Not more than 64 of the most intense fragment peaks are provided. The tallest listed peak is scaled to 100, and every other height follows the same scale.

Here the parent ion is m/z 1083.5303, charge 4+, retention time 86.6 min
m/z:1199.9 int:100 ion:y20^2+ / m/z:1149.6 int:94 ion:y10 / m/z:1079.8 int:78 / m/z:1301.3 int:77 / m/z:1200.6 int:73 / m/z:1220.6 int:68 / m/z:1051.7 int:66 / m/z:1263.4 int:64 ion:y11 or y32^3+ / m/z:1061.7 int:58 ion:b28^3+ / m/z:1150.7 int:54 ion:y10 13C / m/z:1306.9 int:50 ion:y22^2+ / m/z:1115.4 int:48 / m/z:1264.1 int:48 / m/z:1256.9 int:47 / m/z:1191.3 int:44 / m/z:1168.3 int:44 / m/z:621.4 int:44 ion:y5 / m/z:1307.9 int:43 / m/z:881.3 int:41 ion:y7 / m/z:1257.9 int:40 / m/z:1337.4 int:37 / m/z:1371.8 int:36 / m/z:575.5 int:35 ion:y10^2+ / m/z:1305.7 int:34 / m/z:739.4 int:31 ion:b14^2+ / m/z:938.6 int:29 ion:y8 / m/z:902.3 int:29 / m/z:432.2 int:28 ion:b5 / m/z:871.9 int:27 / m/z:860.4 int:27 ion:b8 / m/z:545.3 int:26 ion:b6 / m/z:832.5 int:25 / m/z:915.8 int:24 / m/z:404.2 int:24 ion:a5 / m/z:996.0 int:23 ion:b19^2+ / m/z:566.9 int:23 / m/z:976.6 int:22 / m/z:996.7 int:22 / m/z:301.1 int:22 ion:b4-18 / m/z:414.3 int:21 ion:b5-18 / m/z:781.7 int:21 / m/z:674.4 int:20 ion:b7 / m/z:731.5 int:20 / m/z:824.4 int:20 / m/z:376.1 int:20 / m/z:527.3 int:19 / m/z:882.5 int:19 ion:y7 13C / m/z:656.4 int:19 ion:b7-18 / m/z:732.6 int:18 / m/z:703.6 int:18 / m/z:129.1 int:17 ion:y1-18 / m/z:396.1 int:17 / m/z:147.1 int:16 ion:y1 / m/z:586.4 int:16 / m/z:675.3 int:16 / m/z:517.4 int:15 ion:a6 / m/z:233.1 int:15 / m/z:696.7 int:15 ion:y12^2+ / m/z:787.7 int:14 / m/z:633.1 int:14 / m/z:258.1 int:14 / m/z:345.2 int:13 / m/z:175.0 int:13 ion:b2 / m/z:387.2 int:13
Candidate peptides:
- SSSGLLEWESKSDALETLGFLNHYQM[Oxidation]KNPNGPYPYTLK: 99%
Monoisotopic mass: 4330.0892 Da | Mass error: +0.7 ppm | Backbone bonds with an ion: 15 of 37 | Source protein: Heterogeneous nuclear ribonucleoprotein L (HNRNPL, P14866) | Species: Homo sapiens | Order not fixed by the main ion series: S3-L5, E9-A14, L15-E16, T17-L18, F20-M26, K27-N28, P29-N30, P32-Y33, P34-L37

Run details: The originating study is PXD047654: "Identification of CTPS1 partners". Source organism: Homo sapiens. Recorded for this sample: strain: HEK293T; material: cells; extract: GFP-Trap immunoprecipitate, on-bead tryptic digest. Protease: trypsin. Note that the data were acquired on Orbitrap Fusion with HCD fragmentation. Expect fragment mass errors of up to 0.5 m/z.